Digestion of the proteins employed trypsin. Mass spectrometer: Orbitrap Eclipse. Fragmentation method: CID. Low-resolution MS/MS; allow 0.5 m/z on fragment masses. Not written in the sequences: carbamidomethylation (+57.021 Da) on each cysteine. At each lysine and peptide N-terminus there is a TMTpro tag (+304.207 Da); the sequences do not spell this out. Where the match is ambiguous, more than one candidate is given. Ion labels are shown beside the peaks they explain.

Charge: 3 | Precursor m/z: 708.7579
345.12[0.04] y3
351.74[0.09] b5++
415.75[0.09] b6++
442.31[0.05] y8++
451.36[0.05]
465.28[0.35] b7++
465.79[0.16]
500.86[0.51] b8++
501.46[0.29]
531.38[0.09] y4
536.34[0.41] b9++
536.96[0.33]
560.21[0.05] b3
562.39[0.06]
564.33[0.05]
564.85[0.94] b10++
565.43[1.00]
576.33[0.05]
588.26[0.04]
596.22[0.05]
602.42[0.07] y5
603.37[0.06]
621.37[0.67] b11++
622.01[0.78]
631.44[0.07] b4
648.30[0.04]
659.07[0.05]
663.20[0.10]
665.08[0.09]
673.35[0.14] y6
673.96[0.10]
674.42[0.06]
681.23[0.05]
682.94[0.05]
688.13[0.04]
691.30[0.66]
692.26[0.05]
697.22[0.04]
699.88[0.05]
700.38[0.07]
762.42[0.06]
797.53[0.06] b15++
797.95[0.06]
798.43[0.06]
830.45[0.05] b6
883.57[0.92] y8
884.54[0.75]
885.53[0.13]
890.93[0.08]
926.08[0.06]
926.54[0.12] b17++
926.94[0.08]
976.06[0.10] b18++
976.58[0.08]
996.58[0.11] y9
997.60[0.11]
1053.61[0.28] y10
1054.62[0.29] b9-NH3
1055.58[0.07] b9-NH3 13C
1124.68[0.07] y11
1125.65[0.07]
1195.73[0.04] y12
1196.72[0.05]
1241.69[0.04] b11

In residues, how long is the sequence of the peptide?
Number of residues: 19.

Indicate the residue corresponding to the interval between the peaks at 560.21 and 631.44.
The gap is 71.23, which matches alanine (A), residue mass 71.04.

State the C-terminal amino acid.
R = arginine.

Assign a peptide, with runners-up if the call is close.
ALAAAQVAAGLPLAAWAVR [0.99]

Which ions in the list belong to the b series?
b3, b4, b5, b6, b7, b8, b9, b10, b11, b15, b17 and b18.